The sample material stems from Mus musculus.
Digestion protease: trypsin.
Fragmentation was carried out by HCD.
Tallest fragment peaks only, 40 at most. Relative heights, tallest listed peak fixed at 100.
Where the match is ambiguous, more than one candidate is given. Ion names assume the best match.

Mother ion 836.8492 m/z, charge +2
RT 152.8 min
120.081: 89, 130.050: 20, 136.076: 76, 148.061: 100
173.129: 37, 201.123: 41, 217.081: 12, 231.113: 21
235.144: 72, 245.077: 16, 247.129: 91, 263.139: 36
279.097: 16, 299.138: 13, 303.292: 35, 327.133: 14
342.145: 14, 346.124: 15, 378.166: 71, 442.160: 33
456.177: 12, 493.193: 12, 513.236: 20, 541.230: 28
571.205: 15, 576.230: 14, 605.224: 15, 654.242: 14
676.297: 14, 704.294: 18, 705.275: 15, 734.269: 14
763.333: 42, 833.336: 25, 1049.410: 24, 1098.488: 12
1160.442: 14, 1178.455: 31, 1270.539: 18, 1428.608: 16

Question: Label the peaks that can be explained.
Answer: 120.081 -> F immonium | 130.050 -> y1-H2O | 136.076 -> Y immonium | 148.061 -> y1 | 173.129 -> TV-CO internal | 201.123 -> TV internal | 217.081 -> TD internal | 235.144 -> a2 | 245.077 -> DE internal | 247.129 -> y2 | 263.139 -> b2 | 279.097 -> YD internal | 299.138 -> YY-CO internal | 327.133 -> YY internal | 346.124 -> ETD internal | 378.166 -> b3 | 442.160 -> YDY internal | 456.177 -> YYE internal | 493.193 -> TDEF internal | 513.236 -> a4 | 541.230 -> b4 | 571.205 -> DYYE internal | 605.224 -> YDYY internal | 676.297 -> a5 | 704.294 -> b5 | 833.336 -> b6 | 1049.410 -> b8 | 1160.442 -> b9-H2O | 1178.455 -> b9

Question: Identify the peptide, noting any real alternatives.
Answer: {"VYDYYETDEFTVE": "99%"}

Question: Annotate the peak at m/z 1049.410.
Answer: Peak at m/z 1049.410, assigned b8: the first 8 residues (VYDYYETD), charge 1+.

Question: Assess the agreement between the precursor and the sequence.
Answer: The calculated m/z comes out at 836.8487, for an error of +0.6 ppm.